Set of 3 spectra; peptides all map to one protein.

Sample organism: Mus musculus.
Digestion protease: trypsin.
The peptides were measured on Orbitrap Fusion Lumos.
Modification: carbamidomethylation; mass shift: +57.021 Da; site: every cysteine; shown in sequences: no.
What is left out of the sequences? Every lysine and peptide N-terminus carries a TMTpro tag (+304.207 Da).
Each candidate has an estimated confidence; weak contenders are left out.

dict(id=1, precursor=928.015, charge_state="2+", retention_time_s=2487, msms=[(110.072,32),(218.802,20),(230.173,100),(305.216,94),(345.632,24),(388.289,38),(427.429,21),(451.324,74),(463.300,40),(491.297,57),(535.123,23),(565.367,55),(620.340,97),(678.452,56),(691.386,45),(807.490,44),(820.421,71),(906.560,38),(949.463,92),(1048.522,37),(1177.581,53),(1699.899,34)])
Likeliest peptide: WEAEEVELNK
Confidence in the match: very strong
Peak annotations: tag ion = 305.216, y1 = 451.324, a1 = 463.300, b1 = 491.297, y2 = 565.367, b2 = 620.340, y3 = 678.452, b3 = 691.386, y4 = 807.490, b4 = 820.421, y5 = 906.560, b5 = 949.463, b6 = 1048.522, b7 = 1177.581

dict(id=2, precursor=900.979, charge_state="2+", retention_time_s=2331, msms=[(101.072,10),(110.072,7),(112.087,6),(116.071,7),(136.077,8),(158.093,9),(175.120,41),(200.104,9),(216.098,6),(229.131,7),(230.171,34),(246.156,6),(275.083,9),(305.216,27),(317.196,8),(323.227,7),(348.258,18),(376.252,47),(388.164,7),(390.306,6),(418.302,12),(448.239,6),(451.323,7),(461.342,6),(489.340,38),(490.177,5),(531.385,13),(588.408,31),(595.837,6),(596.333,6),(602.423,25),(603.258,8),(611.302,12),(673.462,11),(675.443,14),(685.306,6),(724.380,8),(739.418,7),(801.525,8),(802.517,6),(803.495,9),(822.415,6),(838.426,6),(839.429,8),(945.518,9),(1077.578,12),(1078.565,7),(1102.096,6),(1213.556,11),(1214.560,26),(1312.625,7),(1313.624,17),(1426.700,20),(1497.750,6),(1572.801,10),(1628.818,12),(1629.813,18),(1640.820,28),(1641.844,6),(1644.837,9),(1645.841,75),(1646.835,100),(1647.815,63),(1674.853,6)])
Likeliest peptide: ALVSQCNLYMAAR
Confidence in the match: very strong
Peak annotations: imm(Q) = 101.072, imm(R-NH3) = 112.087, imm(Y) = 136.077, y1-NH3 = 158.093, y1 = 175.120, y2-NH3 = 229.131, y2 = 246.156, tag ion = 305.216, y3 = 317.196, a1 = 348.258, b1 = 376.252, y4 = 448.239, a2 = 461.342, b2 = 489.340, SQCN internal = 490.177, b3 = 588.408, y5 = 611.302, b4 = 675.443, y6 = 724.380, b5 = 803.495, y7 = 838.426, b6-H2O = 945.518, b7 = 1077.578, y10 = 1213.556, y11 = 1312.625

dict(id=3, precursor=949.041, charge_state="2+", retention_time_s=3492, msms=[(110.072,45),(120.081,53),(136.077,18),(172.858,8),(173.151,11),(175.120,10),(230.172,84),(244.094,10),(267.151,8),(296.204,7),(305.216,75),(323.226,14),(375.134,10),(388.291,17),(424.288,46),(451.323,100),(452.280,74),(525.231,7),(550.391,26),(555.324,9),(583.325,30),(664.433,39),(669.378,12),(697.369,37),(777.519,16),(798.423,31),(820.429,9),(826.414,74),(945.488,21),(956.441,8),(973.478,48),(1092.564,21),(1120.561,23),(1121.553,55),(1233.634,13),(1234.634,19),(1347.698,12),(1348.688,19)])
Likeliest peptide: FMNEFFLNVK
Confidence in the match: strong
Peak annotations: imm(F) = 120.081, NE internal = 244.094, tag ion = 305.216, MNE internal = 375.134, a1 = 424.288, y1 = 451.323, b1 = 452.280, y2 = 550.391, a2 = 555.324, b2 = 583.325, y3 = 664.433, a3 = 669.378, b3 = 697.369, y4 = 777.519, a4 = 798.423, b4 = 826.414, a5 = 945.488, b5 = 973.478, b6 = 1120.561, b7 = 1233.634, b7 isotope = 1234.634

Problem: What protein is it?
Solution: Cysteine--tRNA ligase, cytoplasmic (Cars1, Q9ER72).

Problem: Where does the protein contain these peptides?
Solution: FMNEFFLNVK (541-550), WEAEEVELNK (566-575), ALVSQCNLYMAAR (603-615).

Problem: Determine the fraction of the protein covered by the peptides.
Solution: The coverage comes to 33 of 831 residues, or 4%.